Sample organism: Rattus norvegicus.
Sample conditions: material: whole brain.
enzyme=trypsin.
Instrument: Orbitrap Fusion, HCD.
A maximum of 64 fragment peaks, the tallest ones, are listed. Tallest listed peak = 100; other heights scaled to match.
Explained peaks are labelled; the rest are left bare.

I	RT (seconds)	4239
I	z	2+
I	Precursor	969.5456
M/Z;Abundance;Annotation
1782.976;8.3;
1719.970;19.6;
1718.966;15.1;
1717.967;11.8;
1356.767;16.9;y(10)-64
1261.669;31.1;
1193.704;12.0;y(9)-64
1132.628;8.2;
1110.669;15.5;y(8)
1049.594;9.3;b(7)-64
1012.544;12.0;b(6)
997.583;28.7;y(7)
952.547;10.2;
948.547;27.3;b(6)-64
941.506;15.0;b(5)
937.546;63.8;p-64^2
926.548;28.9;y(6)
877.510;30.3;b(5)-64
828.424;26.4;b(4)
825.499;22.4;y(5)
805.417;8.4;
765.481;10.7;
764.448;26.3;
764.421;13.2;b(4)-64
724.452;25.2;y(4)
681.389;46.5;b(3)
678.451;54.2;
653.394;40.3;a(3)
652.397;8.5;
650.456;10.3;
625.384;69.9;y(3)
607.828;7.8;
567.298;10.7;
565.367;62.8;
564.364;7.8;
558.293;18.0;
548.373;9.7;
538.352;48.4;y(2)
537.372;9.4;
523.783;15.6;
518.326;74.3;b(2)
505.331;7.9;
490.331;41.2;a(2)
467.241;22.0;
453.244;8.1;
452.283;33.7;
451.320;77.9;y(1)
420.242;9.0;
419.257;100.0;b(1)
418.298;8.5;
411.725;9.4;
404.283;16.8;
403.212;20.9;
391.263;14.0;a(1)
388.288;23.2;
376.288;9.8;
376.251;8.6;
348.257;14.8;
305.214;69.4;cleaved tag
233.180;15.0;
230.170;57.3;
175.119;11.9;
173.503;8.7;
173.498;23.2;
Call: [TMTpro]-NVYM[Oxidation]LATTVSSK[TMTpro], 0.99
Modified residues: a TMTpro tag on the N-terminus, oxidation on M4 and a TMTpro tag on K12 | Formula: C73[13C]14H146N16[15N]4O26S | Backbone bonds with an ion: 11 of 11 | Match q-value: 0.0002 | Order not fixed by the main ion series: none